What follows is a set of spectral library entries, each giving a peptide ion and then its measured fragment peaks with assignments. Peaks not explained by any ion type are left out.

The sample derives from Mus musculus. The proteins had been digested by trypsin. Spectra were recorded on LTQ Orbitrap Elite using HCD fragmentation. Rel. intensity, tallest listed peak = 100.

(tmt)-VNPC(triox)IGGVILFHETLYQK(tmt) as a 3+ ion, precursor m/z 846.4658
110.072 3 imm. H; 120.081 6 imm. F;
136.076 3 imm. Y; 199.181 3 internal IL-CO;
214.119 10 internal GGV; 227.176 3 internal IL;
228.135 5 internal IGG; 230.171 68 intact tag;
239.114 5 internal HE-CO; 249.099 4 internal HE-H2O;
257.140 5 internal FH-CO; 267.109 14 internal HE;
270.182 3 internal GVI; 285.135 14 internal FH;
301.244 28 a1; 327.203 14 internal IGGV;
329.239 48 b1; 350.146 4 internal HET-H2O;
368.157 4 internal HET; 376.277 25 y1;
414.178 6 internal FHE; 415.288 16 a2;
443.282 100 b2; 476.178 2 internal NPC(triox)I;
481.243 2 internal HETL; 486.325 2 y2-H2O;
487.310 5 y2-NH3; 504.335 21 y2;
527.263 3 internal LFHE; 540.336 10 b3;
574.323 2 y7^2; 667.399 27 y3;
691.330 7 b4; 780.483 13 y4;
804.415 4 b5; 881.532 19 y5;
992.565 4 y6-H2O; 993.554 3 y6-NH3;
1010.574 15 y6; 1147.634 8 y7;
1294.705 4 y8
Posterior probability: 90%

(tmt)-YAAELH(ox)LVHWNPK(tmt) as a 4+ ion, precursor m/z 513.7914
102.055 10 imm. E; 110.071 51 imm. H;
159.092 21 imm. W; 209.138 5 internal VH-CO;
230.170 44 intact tag; 237.134 6 internal VH;
237.167 12 y2^2; 267.145 4 internal LH(ox);
296.150 7 internal HW-CO; 324.145 6 internal HW;
350.218 5 internal LVH; 365.238 16 a1;
376.276 42 y1; 393.233 54 b1;
436.274 18 a2; 438.189 6 internal HWN;
455.759 8 y5^2; 464.271 78 b2;
473.328 100 y2; 507.314 10 a3;
535.308 51 b3; 569.360 3 y3-H2O;
570.349 4 y3-NH3; 587.373 20 y3;
629.848 4 y8-NH3^2; 636.354 9 a4;
638.366 4 y8^2; 664.349 30 b4;
694.900 4 y9^2; 756.422 3 y4-NH3;
773.455 20 y4; 777.440 4 b5;
910.508 4 y5; 930.484 4 b6;
1043.573 3 b7; 1124.632 3 b8-H2O
Posterior probability: 90%